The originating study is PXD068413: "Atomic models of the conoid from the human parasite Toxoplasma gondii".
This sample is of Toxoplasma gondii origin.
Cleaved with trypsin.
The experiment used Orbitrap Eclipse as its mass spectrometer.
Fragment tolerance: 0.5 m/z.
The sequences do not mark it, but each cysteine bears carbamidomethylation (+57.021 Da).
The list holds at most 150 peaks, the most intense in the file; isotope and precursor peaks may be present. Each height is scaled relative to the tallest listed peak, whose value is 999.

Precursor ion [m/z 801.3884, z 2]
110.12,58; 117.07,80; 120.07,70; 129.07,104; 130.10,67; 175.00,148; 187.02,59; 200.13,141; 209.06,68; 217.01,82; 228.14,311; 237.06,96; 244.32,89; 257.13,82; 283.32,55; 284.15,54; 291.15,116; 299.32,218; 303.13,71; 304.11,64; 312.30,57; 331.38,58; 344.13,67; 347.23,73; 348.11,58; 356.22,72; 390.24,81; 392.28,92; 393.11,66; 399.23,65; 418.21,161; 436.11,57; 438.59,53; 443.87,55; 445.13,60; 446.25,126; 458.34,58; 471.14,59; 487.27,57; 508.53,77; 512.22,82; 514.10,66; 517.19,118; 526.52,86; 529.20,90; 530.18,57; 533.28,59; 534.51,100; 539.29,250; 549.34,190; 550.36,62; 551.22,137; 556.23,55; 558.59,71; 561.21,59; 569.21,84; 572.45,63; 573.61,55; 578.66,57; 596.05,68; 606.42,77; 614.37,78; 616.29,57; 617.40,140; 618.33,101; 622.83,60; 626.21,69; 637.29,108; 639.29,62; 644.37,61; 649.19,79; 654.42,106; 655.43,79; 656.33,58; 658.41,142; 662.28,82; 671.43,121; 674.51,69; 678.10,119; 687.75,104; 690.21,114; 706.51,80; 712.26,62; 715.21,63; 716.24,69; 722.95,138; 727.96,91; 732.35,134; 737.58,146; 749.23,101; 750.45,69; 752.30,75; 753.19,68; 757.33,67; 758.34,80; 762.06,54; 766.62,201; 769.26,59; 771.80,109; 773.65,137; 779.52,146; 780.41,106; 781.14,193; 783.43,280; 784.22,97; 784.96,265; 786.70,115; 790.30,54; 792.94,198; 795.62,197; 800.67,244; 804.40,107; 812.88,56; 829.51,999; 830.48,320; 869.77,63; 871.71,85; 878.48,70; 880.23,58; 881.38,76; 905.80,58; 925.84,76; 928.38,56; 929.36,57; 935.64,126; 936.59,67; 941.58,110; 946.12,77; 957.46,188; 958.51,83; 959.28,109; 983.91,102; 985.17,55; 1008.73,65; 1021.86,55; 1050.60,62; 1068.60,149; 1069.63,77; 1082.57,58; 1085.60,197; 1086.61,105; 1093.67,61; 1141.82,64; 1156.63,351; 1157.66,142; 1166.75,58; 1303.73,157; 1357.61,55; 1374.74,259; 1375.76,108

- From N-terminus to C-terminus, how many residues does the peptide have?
  It contains 15 residues.

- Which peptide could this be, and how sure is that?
  VQAFAQQPDENAAGR
Certainty: 99%

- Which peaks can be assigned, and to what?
  617.40 y6 | 732.35 y7 +D | 829.51 y8 +P | 957.46 y9 +Q | 1085.60 y10 +Q | 1156.63 y11 +A | 1303.73 y12 +F | 1374.74 y13 +A | 228.14 b2 +VQ | 299.32 b3 +A | 446.25 b4 +F | 1068.60 y10-NH3 | 830.48 y8 isotope | 958.51 y9 isotope | 1069.63 y10-NH3 isotope | 1086.61 y10 isotope | 1157.66 y11 isotope | 1375.76 y13 isotope

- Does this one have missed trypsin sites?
  It has none.

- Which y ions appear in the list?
  y6, y7, y8, y9, y10, y11, y12 and y13.

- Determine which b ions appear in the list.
  b2, b3 and b4.